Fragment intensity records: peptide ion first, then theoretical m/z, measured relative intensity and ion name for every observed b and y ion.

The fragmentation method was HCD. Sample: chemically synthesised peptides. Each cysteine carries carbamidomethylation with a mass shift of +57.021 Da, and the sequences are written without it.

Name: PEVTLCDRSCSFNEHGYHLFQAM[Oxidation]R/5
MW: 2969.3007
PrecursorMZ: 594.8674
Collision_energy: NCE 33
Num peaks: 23
175.119 267 y1
227.103 999 b2
326.171 175 b3
393.191 213 y3
425.873 91 y10(3+)
427.219 112 b4
459.734 78 y7(2+)
521.250 472 y4
569.777 96 y9(2+)
630.602 160 b16(3+)
638.306 225 y10(2+)
668.318 435 y5
684.956 100 b17(3+)
702.828 78 y11(2+)
730.642 172 b18(3+)
781.403 141 y6
811.009 296 y19(3+)
848.704 142 y20(3+)
882.386 345 y21(3+)
883.725 80 b22(3+)
918.461 111 y7
1026.931 64 b17(2+)
1138.546 63 y9

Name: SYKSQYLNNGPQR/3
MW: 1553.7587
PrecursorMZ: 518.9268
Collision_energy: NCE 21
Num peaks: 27
175.119 90 y1
200.619 69 y3(2+)
229.130 37 y4(2+)
251.103 109 b2
286.151 104 y5(2+)
297.648 16 b5(2+)
303.178 13 y2
343.172 164 y6(2+)
379.179 236 b6(2+)
399.714 103 y7(2+)
400.230 289 y3
435.721 248 b7(2+)
457.252 515 y4
481.246 51 y8(2+)
492.743 150 b8(2+)
549.764 177 b9(2+)
571.295 521 y5
578.275 136 b10(2+)
594.288 234 b5
652.839 321 y11(2+)
685.338 999 y6
734.371 81 y12(2+)
757.352 837 b6
798.422 107 y7
870.436 202 b7
984.479 66 b8
1155.543 16 b10

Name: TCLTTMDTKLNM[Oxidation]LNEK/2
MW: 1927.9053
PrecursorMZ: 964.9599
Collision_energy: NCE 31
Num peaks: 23
147.113 86 y1
262.086 999 b2
276.155 90 y2
375.170 378 b3
390.198 209 y3
476.217 151 b4
503.273 48 y8(2+)
503.282 48 y4
577.265 40 b5
650.318 91 y5
764.361 170 y6
777.879 133 y13(2+)
823.332 29 b7
834.421 115 y14(2+)
877.445 154 y7
914.436 43 y15(2+)
1005.540 110 y8
1106.587 273 y9
1165.559 91 b10
1221.614 203 y10
1352.655 167 y11
1453.703 138 y12
1554.750 110 y13

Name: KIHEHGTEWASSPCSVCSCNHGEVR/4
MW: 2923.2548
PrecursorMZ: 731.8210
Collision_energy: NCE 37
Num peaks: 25
175.119 406 y1
274.187 462 y2
460.251 582 y4
466.733 355 b8(2+)
521.215 218 y13(3+)
559.727 116 y9(2+)
595.291 450 b10(2+)
597.310 250 y5
609.261 142 y10(2+)
645.347 118 b5
652.777 296 y11(2+)
711.353 255 y6
732.792 498 y12(2+)
781.319 910 y13(2+)
824.835 111 y14(2+)
868.351 180 y15(2+)
871.384 215 y7
903.915 95 b16(2+)
932.458 440 b8
958.416 618 y8
1118.447 999 y9
1217.515 232 y10
1304.547 393 y11
1363.639 116 b12
1561.630 125 y13

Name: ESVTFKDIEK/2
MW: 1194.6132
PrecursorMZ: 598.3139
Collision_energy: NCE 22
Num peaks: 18
147.113 596 y1
217.082 258 b2
276.155 187 y2
316.150 166 b3
389.239 766 y3
417.198 160 b4
440.742 310 y7(2+)
490.277 801 y8(2+)
504.266 217 y4
533.793 815 y9(2+)
564.266 45 b5
632.361 385 y5
779.430 550 y6
807.388 490 b7
880.477 999 y7
920.472 165 b8
979.546 224 y8
1049.515 424 b9

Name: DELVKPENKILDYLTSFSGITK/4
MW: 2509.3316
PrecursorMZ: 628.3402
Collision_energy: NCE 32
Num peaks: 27
147.113 138 y1
245.077 922 b2
248.160 372 y2
326.687 61 y6(2+)
358.161 917 b3
361.245 48 y3
370.203 44 y7(2+)
418.266 261 y4
420.727 77 y8(2+)
457.229 390 b4
477.269 33 y9(2+)
505.298 772 y5
567.314 36 y15(3+)
583.824 76 b10(2+)
585.324 43 b5
591.321 46 b15(3+)
640.366 98 b11(2+)
652.366 673 y6
697.880 324 b12(2+)
739.398 966 y7
779.412 356 b13(2+)
811.420 95 b7
835.954 80 b14(2+)
840.446 999 y8
925.463 55 b8
1053.557 55 b9
1166.642 44 b10

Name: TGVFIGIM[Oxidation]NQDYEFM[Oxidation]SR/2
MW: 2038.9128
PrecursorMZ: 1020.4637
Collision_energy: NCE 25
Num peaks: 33
159.076 11 b2
175.119 44 y1
258.145 330 b3
262.151 99 y2
405.213 449 b4
409.186 107 y3
518.297 276 b5
556.255 164 y4
575.319 141 b6
676.766 50 y10(2+)
685.297 153 y5
688.403 118 b7
733.308 15 y11(2+)
761.819 101 y12(2+)
818.361 436 y13(2+)
835.438 62 b8
848.361 146 y6
891.895 443 y14(2+)
941.429 44 y15(2+)
963.388 217 y7
1077.540 42 b10
1091.446 113 y8
1192.567 37 b11
1205.489 286 y9
1352.525 486 y10
1355.630 26 b12
1465.609 138 y11
1484.673 39 b13
1522.630 999 y12
1631.741 13 b14
1635.714 178 y13
1778.776 18 b15
1782.783 18 y14

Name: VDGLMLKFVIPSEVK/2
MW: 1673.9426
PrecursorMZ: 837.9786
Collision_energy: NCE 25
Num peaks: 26
147.113 126 y1
246.181 289 y2
272.124 70 b3
375.224 20 y3
385.208 122 b4
462.256 13 y4
516.249 137 b5
559.309 785 y5
629.333 185 b6
645.878 158 y11(2+)
672.393 224 y6
715.392 56 b13(2+)
730.931 999 y13(2+)
757.428 106 b7
771.461 183 y7
788.444 116 y14(2+)
904.496 175 b8
918.529 533 y8
1003.565 233 b9
1046.625 376 y9
1116.649 528 b10
1159.708 217 y10
1290.749 97 y11
1429.776 154 b13
1460.854 15 y13
1528.844 48 b14

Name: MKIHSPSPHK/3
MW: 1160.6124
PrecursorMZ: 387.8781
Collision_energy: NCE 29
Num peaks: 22
147.113 466 y1
255.646 119 b4(2+)
260.143 150 b2
283.158 472 y5(2+)
284.172 409 y2
299.163 252 b5(2+)
326.674 148 y6(2+)
347.689 24 b6(2+)
373.227 110 b3
381.224 976 y3
395.204 660 y7(2+)
451.746 342 y8(2+)
468.257 347 y4
508.261 133 b9(2+)
510.286 228 b4
515.793 578 y9(2+)
565.309 999 y5
597.318 118 b5
652.341 718 y6
781.403 61 b7
789.400 221 y7
902.484 93 y8

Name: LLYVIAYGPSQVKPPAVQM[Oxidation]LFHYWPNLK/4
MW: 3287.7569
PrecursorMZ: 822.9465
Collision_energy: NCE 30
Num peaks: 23
147.113 299 y1
227.175 999 b2
236.150 66 y4(2+)
260.197 119 y2
374.240 45 y3
390.239 680 b3
471.293 519 y4
479.251 50 y7(2+)
489.307 278 b4
657.372 139 y5
799.424 110 y20(3+)
818.431 236 y21(3+)
820.435 187 y6
872.786 121 y22(3+)
896.465 253 y23(3+)
928.979 341 y15(2+)
934.160 103 y24(3+)
957.494 146 y7
993.027 129 y16(2+)
1042.561 102 y17(2+)
1104.562 82 y8
1106.590 67 y18(2+)
1227.144 140 y21(2+)

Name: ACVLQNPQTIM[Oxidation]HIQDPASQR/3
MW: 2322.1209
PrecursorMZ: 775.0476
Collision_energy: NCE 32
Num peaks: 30
175.119 72 y1
232.075 681 b2
303.178 29 y2
331.143 494 b3
390.210 47 y3
444.228 105 b4
461.247 17 y4
526.268 32 y9(2+)
558.299 999 y5
572.286 27 b5
599.785 36 y10(2+)
656.327 33 y11(2+)
673.326 84 y6
686.329 24 b6
706.851 60 y12(2+)
761.879 16 b13(2+)
770.880 29 y13(2+)
801.385 182 y7
819.407 454 y14(2+)
876.428 168 y15(2+)
914.469 130 y8
931.948 114 b16(2+)
940.458 60 y16(2+)
997.000 85 y17(2+)
1046.534 46 y18(2+)
1051.528 137 y9
1198.563 86 y10
1311.647 32 y11
1412.695 46 y12
1637.806 15 y14

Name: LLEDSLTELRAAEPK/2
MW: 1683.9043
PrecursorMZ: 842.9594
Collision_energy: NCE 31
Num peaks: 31
147.113 338 y1
227.175 263 b2
244.166 999 y2
356.218 46 b3
444.245 29 y4
471.245 49 b4
515.282 31 y5
558.277 62 b5
607.841 125 y11(2+)
621.340 16 b11(2+)
656.859 21 b12(2+)
665.354 82 y12(2+)
671.383 96 y6
721.380 46 b13(2+)
729.875 161 y13(2+)
769.907 23 b14(2+)
772.409 56 b7
784.468 121 y7
786.417 103 y14(2+)
901.451 12 b8
913.510 88 y8
1014.558 247 y9
1127.642 84 y10
1170.636 39 b10
1214.674 107 y11
1241.674 12 b11
1312.711 107 b12
1329.701 134 y12
1441.753 441 b13
1458.743 134 y13
1571.828 18 y14

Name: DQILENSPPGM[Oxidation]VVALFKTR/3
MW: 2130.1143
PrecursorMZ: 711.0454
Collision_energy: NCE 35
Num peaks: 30
175.119 70 y1
244.093 999 b2
276.167 36 y2
276.169 36 y4(2+)
332.711 3 y5(2+)
357.177 302 b3
368.229 7 y6(2+)
404.262 38 y3
417.763 6 y7(2+)
467.298 4 y8(2+)
470.261 36 b4
540.815 4 y9(2+)
551.330 51 y4
569.326 11 y10(2+)
599.304 13 b5
617.852 80 y11(2+)
664.414 34 y5
666.379 640 y12(2+)
709.895 53 y13(2+)
735.451 66 y6
766.916 17 y14(2+)
831.438 22 y15(2+)
834.520 49 y7
887.980 21 y16(2+)
928.485 3 b17(2+)
933.588 30 y8
944.522 5 y17(2+)
1137.645 14 y10
1234.698 40 y11
1331.750 9 y12

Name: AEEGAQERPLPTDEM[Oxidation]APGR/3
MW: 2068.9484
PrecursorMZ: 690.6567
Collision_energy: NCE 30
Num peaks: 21
175.119 205 y1
201.087 821 b2
329.193 138 y3
330.130 144 b3
387.151 61 b4
400.230 158 y4
436.199 49 b8(2+)
495.221 317 y9(2+)
541.267 56 b10(2+)
547.266 146 y5
676.308 215 y6
678.340 138 y12(2+)
742.862 254 y13(2+)
791.335 130 y7
806.891 362 y14(2+)
842.410 259 y15(2+)
870.920 999 y16(2+)
892.383 131 y8
935.442 884 y17(2+)
989.436 236 y9
1081.527 135 b10